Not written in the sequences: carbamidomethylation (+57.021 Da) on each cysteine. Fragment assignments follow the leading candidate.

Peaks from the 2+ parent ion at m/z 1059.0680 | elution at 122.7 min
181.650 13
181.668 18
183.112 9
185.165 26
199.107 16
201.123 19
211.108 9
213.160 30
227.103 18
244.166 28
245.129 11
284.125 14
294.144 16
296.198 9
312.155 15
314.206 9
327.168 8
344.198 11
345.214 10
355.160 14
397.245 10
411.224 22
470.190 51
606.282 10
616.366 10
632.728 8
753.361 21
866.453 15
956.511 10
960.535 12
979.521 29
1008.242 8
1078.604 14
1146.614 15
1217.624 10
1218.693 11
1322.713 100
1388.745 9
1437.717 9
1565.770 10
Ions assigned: y12 (1322.713) | int. PEGAD (470.190) | b2 (213.160) | y9 (979.521) | a2 (185.165) | y7 (753.361) | y8 (866.453) | int. PEG (284.125) | y10 (1078.604) | int. PEGA (355.160) | int. PFV (344.198) | y15 (1565.770) | y6 (606.282) | y13 (1437.717)
Call: IVLPEGADPFVLLFSESAGR (90%)
Modified residues: none
Precursor error: +0.5 ppm
Share of listed intensity explained: 52%
Cleavages seen: 9 of 19
Protein match: Phosphoribosylformylglycinamidine synthase subunit PurL (purL, P9WHL7)
Position in protein: 684-703
Neutral mass: 2116.121 Da
Residues the ladder does not order: I1-V2, L3-E5, G6-A7, P9-F10, S15-R20

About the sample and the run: The sample derives from Mycobacterium tuberculosis H37Rv. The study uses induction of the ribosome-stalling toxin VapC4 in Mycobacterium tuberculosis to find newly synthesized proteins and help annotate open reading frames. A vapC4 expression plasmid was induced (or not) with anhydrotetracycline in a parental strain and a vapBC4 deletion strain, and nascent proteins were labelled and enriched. Digestion of the proteins employed trypsin. Data acquired on Orbitrap Eclipse.